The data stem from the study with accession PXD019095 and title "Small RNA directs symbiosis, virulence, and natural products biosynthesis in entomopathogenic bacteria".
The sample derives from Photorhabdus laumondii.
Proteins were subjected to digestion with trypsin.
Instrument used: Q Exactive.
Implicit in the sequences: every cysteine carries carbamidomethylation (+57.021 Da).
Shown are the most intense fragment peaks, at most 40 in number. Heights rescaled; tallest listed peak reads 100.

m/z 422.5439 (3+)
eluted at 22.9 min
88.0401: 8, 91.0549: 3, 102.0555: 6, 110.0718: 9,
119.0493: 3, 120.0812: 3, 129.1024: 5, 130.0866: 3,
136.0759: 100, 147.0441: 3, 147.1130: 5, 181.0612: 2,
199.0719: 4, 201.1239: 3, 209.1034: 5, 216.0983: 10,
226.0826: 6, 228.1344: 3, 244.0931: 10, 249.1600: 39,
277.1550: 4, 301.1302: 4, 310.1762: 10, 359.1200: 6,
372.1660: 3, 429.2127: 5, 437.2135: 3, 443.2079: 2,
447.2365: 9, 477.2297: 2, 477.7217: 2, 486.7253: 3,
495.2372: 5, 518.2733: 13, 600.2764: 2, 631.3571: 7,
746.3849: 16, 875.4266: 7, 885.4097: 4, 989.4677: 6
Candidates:
1) YINEDIAHYK: confident
PTMs: none | Calculated mass: 1264.6088 Da | Cleavages seen: 8 of 9 | Taxon: Photorhabdus laumondii
Explained peaks:
- 136.0759: Y immonium
- 249.1600: a2
- 746.3849: y6
- 518.2733: y4
- 216.0983: int(NE-CO)
- 244.0931: int(NE)
- 310.1762: y2
- 110.0718: H immonium
- 447.2365: y3
- 88.0401: D immonium
- 631.3571: y5
- 875.4266: y7
- 989.4677: y8
- 359.1200: int(NED)
- 102.0555: E immonium
- 226.0826: int(NE-H2O)
- 429.2127: y7-H2O 2+
- 147.1130: y1
- 209.1034: int(AH)
- 495.2372: y8 2+
- 129.1024: y1-H2O
- 277.1550: b2
- 301.1302: int(HY)
- 228.1344: int(IN)
- 437.2135: int(DIAH)
- 486.7253: y8-NH3 2+
- 130.0866: y1-NH3
- 372.1660: int(AHY)